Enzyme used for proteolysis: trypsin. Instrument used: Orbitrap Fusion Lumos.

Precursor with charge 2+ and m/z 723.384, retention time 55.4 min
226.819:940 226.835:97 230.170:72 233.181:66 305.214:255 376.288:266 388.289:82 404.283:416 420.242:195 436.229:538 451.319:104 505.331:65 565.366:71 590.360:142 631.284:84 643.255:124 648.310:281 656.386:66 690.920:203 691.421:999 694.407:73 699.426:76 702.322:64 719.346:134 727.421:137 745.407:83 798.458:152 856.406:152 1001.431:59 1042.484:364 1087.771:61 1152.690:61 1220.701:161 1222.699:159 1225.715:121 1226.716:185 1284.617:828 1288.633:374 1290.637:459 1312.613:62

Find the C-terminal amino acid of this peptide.
Arginine, symbol R.

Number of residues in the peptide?
9 residues in total.

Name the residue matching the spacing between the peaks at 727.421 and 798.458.
The residue matching the gap of 71.037 is alanine (A), residue mass 71.037.

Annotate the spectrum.
y3 = 436.229, y5 = 648.310, y6 = 719.346, y7 = 856.406, y8 = 1042.484, b1 = 404.283, b2 = 590.360, b3 = 727.421, b4 = 798.458, y5-NH3 = 631.284, y6-NH3 = 702.322, a1 = 376.288, a3 = 699.426, whole tag = 305.214

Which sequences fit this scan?
#1 [TMTpro]-VWHAPDNFR (99%)

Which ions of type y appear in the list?
y3, y5, y6, y7 and y8.

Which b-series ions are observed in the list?
b1, b2, b3 and b4.